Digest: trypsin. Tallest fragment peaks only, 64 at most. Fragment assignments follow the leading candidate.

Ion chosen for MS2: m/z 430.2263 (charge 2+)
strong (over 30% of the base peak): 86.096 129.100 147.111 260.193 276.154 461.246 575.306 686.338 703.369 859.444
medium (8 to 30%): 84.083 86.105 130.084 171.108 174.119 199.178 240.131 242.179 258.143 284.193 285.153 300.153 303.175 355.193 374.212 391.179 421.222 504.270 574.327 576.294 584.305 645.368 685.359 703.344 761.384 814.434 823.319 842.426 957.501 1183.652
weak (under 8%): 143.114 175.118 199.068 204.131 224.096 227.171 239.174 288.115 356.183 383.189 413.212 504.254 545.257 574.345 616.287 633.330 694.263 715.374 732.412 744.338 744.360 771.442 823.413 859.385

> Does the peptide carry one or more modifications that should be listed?
Yes; carbamidomethylation on the N-terminus.

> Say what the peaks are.
147.111 y1 +K; 276.154 y2 +E; 391.179 y3 +D; 504.270 y4 +L; 575.306 y5 +A; 703.369 y6 +Q; 285.153 b2 +[+57.0215]-VQ; 584.305 b5 +ALD; 130.084 y1-17; 258.143 y2-18; 685.359 y6-18; 686.338 y6-17; 129.100 a1; 421.222 precursor-18^2+; 300.153 internal ALD; 86.096 immonium L/I

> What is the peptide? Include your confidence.
[+57.0215]-VQALDEK
Reliability: high

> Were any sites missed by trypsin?
No site was missed.

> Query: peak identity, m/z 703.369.
m/z 703.369, ion y6, the last 6 residues (QALDEK), charge 1+.

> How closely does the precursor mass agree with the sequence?
Taking 430.2296 as the calculated m/z, the error equals -7.7 ppm.

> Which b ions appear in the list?
b2 and b5.